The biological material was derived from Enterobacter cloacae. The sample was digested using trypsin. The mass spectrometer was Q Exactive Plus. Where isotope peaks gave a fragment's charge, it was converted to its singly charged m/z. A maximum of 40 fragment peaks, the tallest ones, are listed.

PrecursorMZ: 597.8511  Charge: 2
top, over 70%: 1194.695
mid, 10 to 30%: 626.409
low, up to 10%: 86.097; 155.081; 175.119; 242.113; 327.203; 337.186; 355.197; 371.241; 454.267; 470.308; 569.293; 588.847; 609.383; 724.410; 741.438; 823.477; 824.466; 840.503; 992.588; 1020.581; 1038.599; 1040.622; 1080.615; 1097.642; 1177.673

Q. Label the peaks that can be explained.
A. parent at 1194.695, y5 at 626.409, b6 at 569.293, y1 at 175.119, y3 at 371.241, b3 at 242.113, y6-NH3 at 724.410, b4 at 355.197, parent-H2O++ at 588.847, b10 at 1020.581, y10 at 1097.642, y5-NH3 at 609.383, a4 at 327.203, b2 at 155.081, b8 at 824.466, y9 at 1040.622, a10 at 992.588, imm L/I at 86.097, y10-NH3 at 1080.615, y7-NH3 at 823.477, y6 at 741.438, b4-H2O at 337.186, b5 at 454.267, y7 at 840.503

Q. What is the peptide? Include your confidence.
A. PGSLVDVRPVR
How sure: 0.99

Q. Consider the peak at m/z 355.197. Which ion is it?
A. The peak at m/z 355.197 is assigned to b4, which represents the first 4 residues (PGSL), charge 1+.

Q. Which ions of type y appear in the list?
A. y1, y3, y5, y6, y7, y9 and y10.